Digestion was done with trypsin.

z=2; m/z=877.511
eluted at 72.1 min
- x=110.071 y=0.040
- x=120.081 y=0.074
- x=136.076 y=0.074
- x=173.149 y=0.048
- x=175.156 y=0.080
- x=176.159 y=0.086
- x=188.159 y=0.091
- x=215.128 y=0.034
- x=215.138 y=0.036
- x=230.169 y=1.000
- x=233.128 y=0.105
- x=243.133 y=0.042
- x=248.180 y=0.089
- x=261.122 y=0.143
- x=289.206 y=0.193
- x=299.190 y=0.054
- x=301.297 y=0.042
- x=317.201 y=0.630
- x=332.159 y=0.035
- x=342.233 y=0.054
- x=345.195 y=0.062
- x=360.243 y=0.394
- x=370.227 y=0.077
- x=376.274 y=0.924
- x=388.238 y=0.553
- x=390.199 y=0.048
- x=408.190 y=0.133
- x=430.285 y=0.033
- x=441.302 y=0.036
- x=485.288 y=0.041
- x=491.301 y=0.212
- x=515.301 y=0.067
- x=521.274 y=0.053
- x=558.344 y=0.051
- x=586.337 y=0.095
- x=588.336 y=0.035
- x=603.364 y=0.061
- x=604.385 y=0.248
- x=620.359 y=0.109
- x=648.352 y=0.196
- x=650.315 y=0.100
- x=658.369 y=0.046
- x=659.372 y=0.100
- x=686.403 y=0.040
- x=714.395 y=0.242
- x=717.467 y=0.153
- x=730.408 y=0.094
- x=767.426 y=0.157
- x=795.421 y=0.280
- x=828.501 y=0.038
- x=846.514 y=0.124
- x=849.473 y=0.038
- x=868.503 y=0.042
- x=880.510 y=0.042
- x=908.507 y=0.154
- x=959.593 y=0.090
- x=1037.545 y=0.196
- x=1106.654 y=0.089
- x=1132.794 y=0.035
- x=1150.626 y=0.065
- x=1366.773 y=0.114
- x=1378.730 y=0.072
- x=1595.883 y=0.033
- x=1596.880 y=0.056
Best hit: (tmt)-SAPYFLEILDK(tmt)
How sure: 99%
Other candidates: none
Mods: a TMT 6/10/11-plex tag on the N-terminus and a TMT 6/10/11-plex tag on K11; Formula: C78[13C]8H134N14[15N]2O22; Calculated mass: 1753.0068 Da; Intensity explained: 80%; Bond coverage: 10 of 10; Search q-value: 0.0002; Precursor neutral mass: 1753.007 Da; Order taken from the database: none
Fragment assignments:
- x=110.071 y=0.040 [?]
- x=120.081 y=0.074 [F immonium]
- x=136.076 y=0.074 [Y immonium]
- x=173.149 y=0.048 [?]
- x=175.156 y=0.080 [?]
- x=176.159 y=0.086 [?]
- x=188.159 y=0.091 [?]
- x=215.128 y=0.034 [?]
- x=215.138 y=0.036 [internal-LE-CO]
- x=230.169 y=1.000 [tag ion]
- x=233.128 y=0.105 [internal-PY-CO]
- x=243.133 y=0.042 [internal-LE]
- x=248.180 y=0.089 [?]
- x=261.122 y=0.143 [internal-PY]
- x=289.206 y=0.193 [a1]
- x=299.190 y=0.054 [?]
- x=301.297 y=0.042 [?]
- x=317.201 y=0.630 [b1]
- x=332.159 y=0.035 [internal-APY]
- x=342.233 y=0.054 [?]
- x=345.195 y=0.062 [?]
- x=360.243 y=0.394 [a2]
- x=370.227 y=0.077 [b2-H2O]
- x=376.274 y=0.924 [y1]
- x=388.238 y=0.553 [b2]
- x=390.199 y=0.048 [internal-FLE]
- x=408.190 y=0.133 [internal-PYF]
- x=430.285 y=0.033 [?]
- x=441.302 y=0.036 [?]
- x=485.288 y=0.041 [b3]
- x=491.301 y=0.212 [y2]
- x=515.301 y=0.067 [?]
- x=521.274 y=0.053 [internal-PYFL]
- x=558.344 y=0.051 [?]
- x=586.337 y=0.095 [?]
- x=588.336 y=0.035 [?]
- x=603.364 y=0.061 [?]
- x=604.385 y=0.248 [y3]
- x=620.359 y=0.109 [a4]
- x=648.352 y=0.196 [b4]
- x=650.315 y=0.100 [internal-PYFLE]
- x=658.369 y=0.046 [?]
- x=659.372 y=0.100 [?]
- x=686.403 y=0.040 [?]
- x=714.395 y=0.242 [?]
- x=717.467 y=0.153 [y4]
- x=730.408 y=0.094 [?]
- x=767.426 y=0.157 [a5]
- x=795.421 y=0.280 [b5]
- x=828.501 y=0.038 [y5-H2O]
- x=846.514 y=0.124 [y5]
- x=849.473 y=0.038 [?]
- x=868.503 y=0.042 [precursor-H2O^2]
- x=880.510 y=0.042 [a6]
- x=908.507 y=0.154 [b6]
- x=959.593 y=0.090 [y6]
- x=1037.545 y=0.196 [b7]
- x=1106.654 y=0.089 [y7]
- x=1132.794 y=0.035 [?]
- x=1150.626 y=0.065 [b8]
- x=1366.773 y=0.114 [y9]
- x=1378.730 y=0.072 [b10]
- x=1595.883 y=0.033 [?]
- x=1596.880 y=0.056 [?]